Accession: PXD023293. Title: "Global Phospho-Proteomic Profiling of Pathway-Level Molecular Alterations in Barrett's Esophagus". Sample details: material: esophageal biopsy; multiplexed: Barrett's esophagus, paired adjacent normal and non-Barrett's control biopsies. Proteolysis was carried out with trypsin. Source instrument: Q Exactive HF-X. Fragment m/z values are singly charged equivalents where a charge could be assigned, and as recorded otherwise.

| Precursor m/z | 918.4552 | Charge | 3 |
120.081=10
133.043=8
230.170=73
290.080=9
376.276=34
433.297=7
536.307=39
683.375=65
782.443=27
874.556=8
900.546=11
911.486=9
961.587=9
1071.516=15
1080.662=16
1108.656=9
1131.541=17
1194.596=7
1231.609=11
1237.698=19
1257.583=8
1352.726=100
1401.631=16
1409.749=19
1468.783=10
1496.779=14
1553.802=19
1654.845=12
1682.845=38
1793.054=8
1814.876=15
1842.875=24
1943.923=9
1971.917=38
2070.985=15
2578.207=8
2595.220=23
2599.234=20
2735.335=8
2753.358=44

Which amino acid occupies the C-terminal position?
The residue is lysine (K).

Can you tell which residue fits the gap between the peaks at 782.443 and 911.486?
The distance between the peaks is 129.043, which fits the residue mass of glutamate (E), 129.043.

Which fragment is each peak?
y1 +K[TMT6plex] (376.28), y2 +C[Carbamidomethyl] (536.31), y3 +F (683.38), y4 +V (782.44), y5 +E (911.49), y6 +C[Carbamidomethyl] (1071.52), y8 +GE (1257.58), y10 +GS (1401.63), b3 +[TMT6plex]-WK[TMT6plex]T (874.56), b4 +S (961.59), b5 +F (1108.66), b6 +E (1237.70), b7 +D (1352.73), b8 +G (1409.75), b9 +S (1496.78), b10 +G (1553.80), b11 +E (1682.85), b12 +C[Carbamidomethyl] (1842.88), b13 +E (1971.92), b14 +V (2070.99), a5 (1080.66), a9 (1468.78), a11 (1654.85), a12 (1814.88), a13 (1943.92), precursor (2753.36), int. EC[Carbamidomethyl] (290.08), F immonium (120.08), C(cam) immonium (133.04), whole tag (230.17)

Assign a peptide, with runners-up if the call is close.
[TMT6plex]-WK[TMT6plex]TSFEDGSGEC[Carbamidomethyl]EVFC[Carbamidomethyl]K[TMT6plex]
How sure: 0.99

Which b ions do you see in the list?
b3, b4, b5, b6, b7, b8, b9, b10, b11, b12, b13 and b14.

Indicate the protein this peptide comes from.
Heat shock 70 kDa protein 4L (HSPA4L, O95757), residues 406 to 422.